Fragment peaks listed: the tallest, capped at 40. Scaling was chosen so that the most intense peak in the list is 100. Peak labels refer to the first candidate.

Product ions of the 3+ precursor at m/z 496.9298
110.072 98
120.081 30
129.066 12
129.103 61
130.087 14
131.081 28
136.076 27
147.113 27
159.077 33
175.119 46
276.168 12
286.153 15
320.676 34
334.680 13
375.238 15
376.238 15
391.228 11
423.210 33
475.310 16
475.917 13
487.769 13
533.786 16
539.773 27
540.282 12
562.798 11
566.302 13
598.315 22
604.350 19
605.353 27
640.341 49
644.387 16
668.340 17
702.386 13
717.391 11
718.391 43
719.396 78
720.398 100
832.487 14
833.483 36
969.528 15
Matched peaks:
147.113  y1 +K
969.528  y9
533.786  y10 2+ +P
286.153  b2 +ER
423.210  b3 +H
129.103  y1-H2O
130.087  y1-NH3
110.072  imm(H)
120.081  imm(F)
Proposed peptide: ERHPGSFD(-h2o)VVHVK [25%]; else ERHPGS(-h2o)FDVVHVK [10%]

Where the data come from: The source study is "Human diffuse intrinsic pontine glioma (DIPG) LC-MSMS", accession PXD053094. Derived from Homo sapiens. Sample conditions: material: anti-Flag immunoprecipitate from whole-cell lysate; extract: Flag affinity pull-down, SDS-PAGE gel bands. Proteolysis: trypsin. Mass spectrometer: Q Exactive HF. Fragmentation method: HCD.